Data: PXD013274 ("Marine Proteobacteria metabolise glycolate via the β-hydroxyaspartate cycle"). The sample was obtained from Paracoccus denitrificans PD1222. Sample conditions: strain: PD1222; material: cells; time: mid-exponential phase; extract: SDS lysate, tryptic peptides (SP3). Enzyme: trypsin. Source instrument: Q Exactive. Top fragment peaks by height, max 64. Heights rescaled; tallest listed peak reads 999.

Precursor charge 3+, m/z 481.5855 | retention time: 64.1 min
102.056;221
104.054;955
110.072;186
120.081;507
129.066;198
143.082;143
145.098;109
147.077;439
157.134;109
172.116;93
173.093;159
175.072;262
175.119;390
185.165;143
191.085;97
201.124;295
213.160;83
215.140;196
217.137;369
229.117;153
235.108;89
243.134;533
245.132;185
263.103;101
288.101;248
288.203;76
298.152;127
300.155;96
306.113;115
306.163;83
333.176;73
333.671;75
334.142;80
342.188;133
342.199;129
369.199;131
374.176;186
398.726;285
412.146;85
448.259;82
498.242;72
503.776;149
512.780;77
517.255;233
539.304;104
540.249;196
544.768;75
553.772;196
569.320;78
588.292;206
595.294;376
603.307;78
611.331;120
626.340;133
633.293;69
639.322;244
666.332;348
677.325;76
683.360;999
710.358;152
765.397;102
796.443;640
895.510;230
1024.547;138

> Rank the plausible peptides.
SSMLEVLGSNHIR
Confidence: very strong, 99%
Lower-ranked matches: none in contention

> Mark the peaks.
175.119 y1; 288.203 y2; 539.304 y4; 626.340 y5; 683.360 y6; 342.188 y6^2; 796.443 y7; 398.726 y7^2; 895.510 y8; 448.259 y8^2; 1024.547 y9; 512.780 y9^2; 569.320 y10^2; 175.072 b2; 306.113 b3; 666.332 y6-NH3; 333.176 y6-H2O^2; 333.671 y6-NH3^2; 503.776 y9-H2O^2; 288.101 b3-H2O; 147.077 a2; 185.165 internal VL-CO; 201.124 internal EV-CO; 213.160 internal VL; 215.140 internal LE-CO; 217.137 internal ML-CO; 229.117 internal EV; 243.134 internal LE; 245.132 internal ML; 374.176 internal MLE; 102.056 immonium E; 104.054 immonium M; 110.072 immonium H
Further peaks fit a co-eluting peptide: DGRPNVALADFVAPEGHR, charge 4, m/z 481.00; its peaks: 369.199 y3; 498.242 y4; 540.249 b5; 595.294 y5; 639.322 b6; 710.358 b7; 765.397 y7